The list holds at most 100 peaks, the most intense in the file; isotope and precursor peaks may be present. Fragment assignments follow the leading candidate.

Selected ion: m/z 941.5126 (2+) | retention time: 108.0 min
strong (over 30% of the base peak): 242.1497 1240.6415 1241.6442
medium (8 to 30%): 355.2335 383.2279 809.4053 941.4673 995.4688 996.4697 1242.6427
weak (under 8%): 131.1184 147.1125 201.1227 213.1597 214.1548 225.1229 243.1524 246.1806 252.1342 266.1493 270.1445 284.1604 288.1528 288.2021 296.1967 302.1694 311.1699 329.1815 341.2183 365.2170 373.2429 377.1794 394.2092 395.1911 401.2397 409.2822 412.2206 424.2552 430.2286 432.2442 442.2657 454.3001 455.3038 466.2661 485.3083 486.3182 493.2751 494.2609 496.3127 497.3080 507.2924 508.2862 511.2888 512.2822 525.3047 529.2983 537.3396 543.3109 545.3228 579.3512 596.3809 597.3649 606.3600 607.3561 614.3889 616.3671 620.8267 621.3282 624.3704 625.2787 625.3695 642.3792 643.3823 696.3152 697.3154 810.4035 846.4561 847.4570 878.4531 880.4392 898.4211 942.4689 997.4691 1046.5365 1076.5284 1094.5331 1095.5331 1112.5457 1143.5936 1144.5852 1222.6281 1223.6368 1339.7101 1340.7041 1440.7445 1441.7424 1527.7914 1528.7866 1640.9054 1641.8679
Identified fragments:
147.1125 → y1 +K
246.1806 → y2 +V
432.2442 → y4 +AD
545.3228 → y5 +I
616.3671 → y6 +A
846.4561 → y8 +TE
1046.5365 → y10 +AE
1143.5936 → y11 +P
1240.6415 → y12 +P
620.8267 → y12++
1339.7101 → y13 +V
1440.7445 → y14 +T
1527.7914 → y15 +S
242.1497 → b2 +IQ
355.2335 → b3 +L
442.2657 → b4 +S
543.3109 → b5 +T
642.3792 → b6 +V
1222.6281 → y12-H2O
225.1229 → b2-NH3
424.2552 → b4-H2O
525.3047 → b5-H2O
624.3704 → b6-H2O
214.1548 → a2
614.3889 → a6
201.1227 → LS internal
266.1493 → PPA internal
270.1445 → STV-H2O internal
284.1604 → LST-H2O internal
288.1528 → STV internal
302.1694 → LST internal
311.1699 → QLS-H2O internal
329.1815 → QLS internal
365.2170 → VPPA internal
395.1911 → PPAE internal
401.2397 → LSTV internal
430.2286 → QLST internal
625.2787 → PPAETE internal
243.1524 → b2 iso1
621.3282 → y12++ iso1
625.3695 → b6-H2O iso1
643.3823 → b6 iso1
847.4570 → y8 iso1
1223.6368 → y12-H2O iso1
1241.6442 → y12 iso1
1242.6427 → y12 iso2
1340.7041 → y13 iso1
1441.7424 → y14 iso1
1528.7866 → y15 iso1
Proposed sequence: IQLSTVPPAETEAIADVK
Est. probability: 99%
Molecular formula: C83H140N20O29; Mass error: +0.6 ppm; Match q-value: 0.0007; Neutral mass: 1881.011 Da; Order not shown by the fragments: I1-Q2, A9-E10, T11-E12, A15-D16

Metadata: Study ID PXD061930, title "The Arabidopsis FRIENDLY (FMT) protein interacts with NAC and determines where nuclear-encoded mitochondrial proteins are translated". Material from Arabidopsis thaliana was analysed. Sample conditions: material: seedlings; time: 8 days growth, 6 h biotin labelling; medium: liquid medium; extract: streptavidin-purified biotinylated proteins, on-bead trypsin digest. The protein sample was treated with trypsin for digestion. Spectra from Q Exactive Plus.